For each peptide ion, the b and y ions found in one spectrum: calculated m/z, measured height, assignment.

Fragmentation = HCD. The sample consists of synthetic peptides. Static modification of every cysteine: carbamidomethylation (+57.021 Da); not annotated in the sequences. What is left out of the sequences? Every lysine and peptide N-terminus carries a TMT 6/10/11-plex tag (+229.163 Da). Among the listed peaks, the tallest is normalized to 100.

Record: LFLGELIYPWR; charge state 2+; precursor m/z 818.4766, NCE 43
175.119;74 (y1)|343.254;99 (b1)|
361.198;6 (y2)|458.251;45 (y3)|
490.323;61 (b2)|603.407;25 (b3)|
621.314;22 (y4)|660.428;24 (b4)|
734.398;7 (y5)|789.471;100 (b5)|
847.482;19 (y6)|902.555;54 (b6)|
976.525;3 (y7)|1015.639;16 (b7)|
1033.547;18 (y8)|1146.631;12 (y9)|
1178.702;2 (b8)|1293.699;15 (y10)|
1461.834;2 (b10)

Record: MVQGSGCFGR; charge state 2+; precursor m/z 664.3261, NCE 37
175.119;89 (y1)|232.140;11 (y2)|
361.211;100 (b1)|379.209;11 (y3)|
460.279;51 (b2)|539.240;7 (y4)|
588.338;44 (b3)|596.261;15 (y5)|
645.359;26 (b4)|683.293;8 (y6)|
732.391;24 (b5)|740.314;45 (y7)|
789.413;33 (b6)|868.373;48 (y8)|
949.443;43 (b7)|967.441;70 (y9)|
1096.512;7 (b8)

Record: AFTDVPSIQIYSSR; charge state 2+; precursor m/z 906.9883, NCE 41
175.119;27 (y1)|262.151;6 (y2)|
301.207;46 (b1)|349.183;7 (y3)|
448.276;18 (b2)|512.246;8 (y4)|
549.323;7 (b3)|625.330;6 (y5)|
664.350;100 (b4)|753.389;4 (y6)|
763.419;37 (b5)|860.472;2 (b6)|
866.473;3 (y7)|947.504;10 (b7)|
953.505;3 (y8)|1050.558;20 (y9)|
1060.588;3 (b8)|1149.626;26 (y10)|
1188.646;2 (b9)|1264.653;3 (y11)|
1365.701;2 (y12)|1512.769;2 (y13)

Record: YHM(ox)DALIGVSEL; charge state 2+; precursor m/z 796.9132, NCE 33
132.102;2 (y1)|261.145;3 (y2)|
348.177;10 (y3)|393.234;3 (b1)|
488.742;100 (b6++)|504.266;3 (y5)|
530.292;7 (b2)|545.284;21 (b7++)|
573.794;79 (b8++)|617.350;3 (y6)|
623.329;5 (b9++)|666.845;5 (b10++)|
677.328;2 (b3)|731.366;3 (b11++)|
792.355;8 (b4)|863.392;15 (b5)|
976.476;26 (b6)|1089.560;15 (b7)|
1146.582;10 (b8)|1245.650;5 (b9)

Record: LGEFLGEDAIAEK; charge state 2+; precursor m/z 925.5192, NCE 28
343.254;43 (b1)|376.276;73 (y1)|
400.276;11 (b2)|505.318;30 (y2)|
529.318;50 (b3)|576.355;56 (y3)|
676.387;34 (b4)|689.440;13 (y4)|
760.477;100 (y5)|789.471;53 (b5)|
846.492;12 (b6)|875.504;29 (y6)|
975.535;21 (b7)|1004.546;9 (y7)|
1061.568;44 (y8)|1090.562;66 (b8)|
1161.599;15 (b9)|1174.652;16 (y9)|
1274.683;21 (b10)|1321.720;17 (y10)|
1345.720;12 (b11)|1474.763;10 (b12)|
1507.784;13 (y12)

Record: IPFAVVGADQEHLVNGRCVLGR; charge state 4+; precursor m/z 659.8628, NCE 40
175.119;26 (y1)|232.140;4 (y2)|
343.254;80 (b1)|427.572;2 (y11+++)|
440.307;3 (b2)|444.293;4 (y4)|
466.248;5 (y8++)|515.782;10 (y9++)|
572.324;15 (y10++)|587.375;42 (b3)|
594.301;3 (y16+++)|604.324;6 (y5)|
640.854;33 (y11++)|658.413;100 (b4)|
705.375;10 (y12++)|757.481;43 (b5)|
769.404;34 (y13++)|817.446;3 (y7)|
862.436;11 (y15++)|890.947;51 (y16++)|
913.571;4 (b7)|931.489;6 (y8)|
940.481;20 (y17++)|990.016;3 (y18++)|
1025.534;4 (y19++)|1099.635;3 (b9)

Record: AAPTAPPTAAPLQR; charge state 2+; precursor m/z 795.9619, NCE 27
175.119;12 (y1)|301.207;40 (b1)|
303.178;1 (y2)|372.244;100 (b2)|
475.775;11 (y9++)|513.314;8 (y4)|
570.345;12 (b4)|584.352;3 (y5)|
610.343;3 (y12++)|641.382;47 (b5)|
645.862;3 (y13++)|655.389;2 (y6)|
738.435;1 (b6)|853.489;6 (y8)|
936.535;2 (b8)|950.542;42 (y9)|
1007.572;3 (b9)|1021.579;5 (y10)|
1078.609;9 (b10)|1122.627;2 (y11)|
1219.679;40 (y12)|1290.716;9 (y13)|
1416.805;2 (b13)

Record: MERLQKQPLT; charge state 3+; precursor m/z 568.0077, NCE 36
120.066;33 (y1)|233.150;33 (y2)|
323.681;40 (b3++)|330.202;100 (y3)|
361.211;53 (b1)|444.252;33 (b5++)|
490.253;80 (b2)|606.885;73 (y8++)|
622.881;53 (b6++)|671.406;33 (y9++)|
686.910;93 (b7++)|759.438;53 (b4)|
887.497;73 (b5)